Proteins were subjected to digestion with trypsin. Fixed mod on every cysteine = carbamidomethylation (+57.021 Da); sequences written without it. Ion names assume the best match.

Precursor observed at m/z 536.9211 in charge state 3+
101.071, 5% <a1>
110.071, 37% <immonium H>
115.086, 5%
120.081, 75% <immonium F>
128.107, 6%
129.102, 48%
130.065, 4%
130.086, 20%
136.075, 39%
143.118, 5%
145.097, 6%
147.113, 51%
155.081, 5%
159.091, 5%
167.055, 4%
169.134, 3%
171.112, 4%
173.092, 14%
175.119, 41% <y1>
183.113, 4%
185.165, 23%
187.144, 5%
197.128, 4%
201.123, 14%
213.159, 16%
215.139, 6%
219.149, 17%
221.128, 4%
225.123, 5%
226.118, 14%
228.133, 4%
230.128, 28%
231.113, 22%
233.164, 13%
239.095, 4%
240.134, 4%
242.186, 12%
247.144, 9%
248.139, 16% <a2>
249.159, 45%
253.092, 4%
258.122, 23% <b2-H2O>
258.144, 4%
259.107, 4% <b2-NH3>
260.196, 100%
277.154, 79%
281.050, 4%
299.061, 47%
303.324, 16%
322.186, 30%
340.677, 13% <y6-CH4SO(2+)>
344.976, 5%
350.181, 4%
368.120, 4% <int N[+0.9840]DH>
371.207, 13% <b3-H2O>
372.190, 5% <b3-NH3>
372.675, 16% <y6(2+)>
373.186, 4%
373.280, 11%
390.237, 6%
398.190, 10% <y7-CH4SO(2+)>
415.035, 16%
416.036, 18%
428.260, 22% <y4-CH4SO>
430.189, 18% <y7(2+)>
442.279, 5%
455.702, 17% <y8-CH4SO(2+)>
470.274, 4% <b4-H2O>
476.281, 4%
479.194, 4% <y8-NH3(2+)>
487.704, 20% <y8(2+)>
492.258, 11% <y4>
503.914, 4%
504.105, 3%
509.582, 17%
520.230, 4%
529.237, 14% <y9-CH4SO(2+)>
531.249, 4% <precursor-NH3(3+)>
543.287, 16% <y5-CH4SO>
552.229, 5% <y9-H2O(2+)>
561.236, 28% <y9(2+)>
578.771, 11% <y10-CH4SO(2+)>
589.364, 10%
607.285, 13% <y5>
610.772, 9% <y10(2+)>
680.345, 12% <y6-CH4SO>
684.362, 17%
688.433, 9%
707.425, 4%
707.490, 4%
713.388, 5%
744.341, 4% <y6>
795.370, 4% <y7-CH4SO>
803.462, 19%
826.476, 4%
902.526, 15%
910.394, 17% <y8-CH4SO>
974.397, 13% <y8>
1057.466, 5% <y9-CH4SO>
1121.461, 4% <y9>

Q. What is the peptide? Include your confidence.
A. QFIVFN[+0.9840]DHDGLM[+15.9949]R (99%)

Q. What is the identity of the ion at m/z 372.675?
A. The identity of the m/z 372.675 peak is y6(2+): the last 6 residues (HDGLMR), charge 2+.

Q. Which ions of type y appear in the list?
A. y1, y4, y5, y6, y7, y8, y9 and y10.